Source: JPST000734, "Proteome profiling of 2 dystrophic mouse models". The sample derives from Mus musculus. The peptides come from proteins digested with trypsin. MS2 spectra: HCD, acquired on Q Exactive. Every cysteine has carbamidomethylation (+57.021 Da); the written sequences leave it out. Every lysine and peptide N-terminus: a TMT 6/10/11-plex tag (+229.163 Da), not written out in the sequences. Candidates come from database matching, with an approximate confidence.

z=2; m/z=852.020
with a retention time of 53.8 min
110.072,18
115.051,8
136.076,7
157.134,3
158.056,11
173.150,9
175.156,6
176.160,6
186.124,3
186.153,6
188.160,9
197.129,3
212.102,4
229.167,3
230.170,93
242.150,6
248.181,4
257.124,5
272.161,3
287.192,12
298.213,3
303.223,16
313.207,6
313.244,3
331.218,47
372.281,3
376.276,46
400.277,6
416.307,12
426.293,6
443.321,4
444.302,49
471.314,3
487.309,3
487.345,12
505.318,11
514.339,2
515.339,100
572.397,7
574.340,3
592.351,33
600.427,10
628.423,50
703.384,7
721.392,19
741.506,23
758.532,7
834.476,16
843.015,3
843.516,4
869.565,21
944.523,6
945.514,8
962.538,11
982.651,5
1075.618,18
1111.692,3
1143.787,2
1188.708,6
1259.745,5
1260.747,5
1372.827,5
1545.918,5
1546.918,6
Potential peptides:
  TLAILQIESEK | almost certain
PTMs: only the fixed ones | Matched intensity: 79% | Bonds covered: 10 of 10 | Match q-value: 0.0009 | Protein: NADH dehydrogenase [ubiquinone] 1 beta subcomplex subunit 5, mitochondrial (Ndufb5, Q9CQH3) | Species: Mus musculus
Labelled peaks: 230.170 = intact tag | 242.150 = int LQ | 298.213 = int LAI | 303.223 = a1 | 331.218 = b1 | 376.276 = y1 | 416.307 = a2 | 426.293 = b2-H2O | 444.302 = b2 | 487.309 = y2-H2O | 487.345 = a3 | 505.318 = y2 | 515.339 = b3 | 574.340 = y3-H2O | 592.351 = y3 | 600.427 = a4 | 628.423 = b4 | 703.384 = y4-H2O | 721.392 = y4 | 741.506 = b5 | 834.476 = y5 | 843.015 = p-H2O++ | 843.516 = p-H2O++ iso1 | 869.565 = b6 | 944.523 = y6-H2O | 945.514 = y6-NH3 | 962.538 = y6 | 982.651 = b7 | 1075.618 = y7 | 1111.692 = b8 | 1188.708 = y8 | 1259.745 = y9 | 1260.747 = y9 iso1 | 1372.827 = y10